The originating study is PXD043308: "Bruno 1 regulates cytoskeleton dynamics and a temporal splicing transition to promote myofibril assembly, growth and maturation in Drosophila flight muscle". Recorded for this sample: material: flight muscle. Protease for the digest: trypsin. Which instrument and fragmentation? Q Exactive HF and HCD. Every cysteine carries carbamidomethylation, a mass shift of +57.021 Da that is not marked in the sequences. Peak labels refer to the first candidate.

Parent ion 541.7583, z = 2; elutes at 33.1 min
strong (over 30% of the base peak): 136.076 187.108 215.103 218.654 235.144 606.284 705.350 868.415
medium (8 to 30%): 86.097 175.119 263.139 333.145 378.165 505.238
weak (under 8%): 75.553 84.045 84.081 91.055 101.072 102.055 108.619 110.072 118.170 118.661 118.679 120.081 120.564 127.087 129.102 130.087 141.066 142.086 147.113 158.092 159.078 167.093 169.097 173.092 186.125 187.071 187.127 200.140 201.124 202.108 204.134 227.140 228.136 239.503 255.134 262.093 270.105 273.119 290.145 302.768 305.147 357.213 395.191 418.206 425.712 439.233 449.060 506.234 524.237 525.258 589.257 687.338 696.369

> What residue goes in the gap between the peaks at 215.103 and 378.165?
Spacing 163.062 -> tyrosine (Y), residue mass 163.063.

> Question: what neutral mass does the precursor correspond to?
First m/z − 1.00728, then × 2: 1081.502 Da.

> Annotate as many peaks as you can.
175.119 y1 +R, 290.145 y2 +D, 418.206 y3 +Q, 505.238 y4 +S, 606.284 y5 +T, 705.350 y6 +V, 868.415 y7 +Y, 215.103 b2 +DV, 378.165 b3 +Y, 158.092 y1-17, 273.119 y2-17, 589.257 y5-17, 687.338 y6-18, 187.108 a2, 201.124 internal-VT, 235.144 internal-VY-28, 263.139 internal-VY, 84.045 immonium Q-17, 101.072 immonium Q, 136.076 immonium Y

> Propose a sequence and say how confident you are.
DVYVTSQDR (confidence 0.99)

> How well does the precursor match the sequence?
The error is -1.8 ppm, given a calculated m/z of 541.7593.

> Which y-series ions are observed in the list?
y1, y2, y3, y4, y5, y6 and y7.